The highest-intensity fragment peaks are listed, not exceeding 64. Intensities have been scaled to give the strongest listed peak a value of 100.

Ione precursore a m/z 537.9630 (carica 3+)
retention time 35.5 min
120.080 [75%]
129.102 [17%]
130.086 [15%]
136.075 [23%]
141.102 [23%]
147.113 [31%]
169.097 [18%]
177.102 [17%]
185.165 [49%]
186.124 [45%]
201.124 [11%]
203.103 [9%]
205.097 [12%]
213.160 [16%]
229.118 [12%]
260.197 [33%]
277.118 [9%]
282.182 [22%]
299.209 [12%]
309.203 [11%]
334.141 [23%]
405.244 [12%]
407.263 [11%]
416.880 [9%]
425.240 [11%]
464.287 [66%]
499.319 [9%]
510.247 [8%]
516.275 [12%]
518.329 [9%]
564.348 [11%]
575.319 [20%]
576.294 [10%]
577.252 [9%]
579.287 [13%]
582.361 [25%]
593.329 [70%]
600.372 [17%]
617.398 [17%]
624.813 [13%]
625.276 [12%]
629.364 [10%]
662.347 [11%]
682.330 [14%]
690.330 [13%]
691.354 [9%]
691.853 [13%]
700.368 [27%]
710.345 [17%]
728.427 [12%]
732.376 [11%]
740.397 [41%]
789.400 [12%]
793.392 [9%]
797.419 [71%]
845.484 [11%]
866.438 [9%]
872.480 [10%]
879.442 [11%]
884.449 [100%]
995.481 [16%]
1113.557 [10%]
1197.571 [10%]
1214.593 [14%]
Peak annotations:
147.113	y(1)+ +K
260.197	y(2)+ +L
407.263	y(3)+ +F
464.287	y(4)+ +G
593.329	y(5)+ +E
740.397	y(6)+ +F
797.419	y(7)+ +G
884.449	y(8)+ +S
1113.557	y(10)+ +TQ
1214.593	y(11)+ +T
700.368	y(12)++ +K(cam)
213.160	b(2)+ +VL
499.319	b(4)+ +K(cam)T
600.372	b(5)+ +T
728.427	b(6)+ +Q
872.480	b(8)+ +SG
129.102	y(1)-H2O+
130.086	y(1)-NH3+
575.319	y(5)-H2O+
866.438	y(8)-H2O+
995.481	y(9)-NH3+
1197.571	y(11)-NH3+
691.354	y(12)-H2O++
691.853	y(12)-NH3++
582.361	b(5)-H2O+
185.165	a(2)+
177.102	int GF-CO
203.103	int TT
205.097	int GF
277.118	int FE
299.209	int LK(cam)
334.141	int GFE
516.275	int K(cam)TTQ
120.080	Imm-F
First choice: VLK(cam)TTQSGFEGFLK
Conf.: 90%
Next best: n/a
Theoretical neutral mass: 1610.8668 Da
Explained intensity: 68%
Backbone bonds with an ion: 12 of 13
From protein: Uricase (Uox, P25688)
Residues: 162-175
Species: Mus musculus
Measured neutral mass: 1610.867 Da

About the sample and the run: This one is from Mus musculus. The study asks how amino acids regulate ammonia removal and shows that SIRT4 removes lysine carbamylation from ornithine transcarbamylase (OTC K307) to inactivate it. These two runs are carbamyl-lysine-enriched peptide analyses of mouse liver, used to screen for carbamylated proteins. The peptides result from digestion with trypsin. Measured on Orbitrap Fusion Lumos (HCD).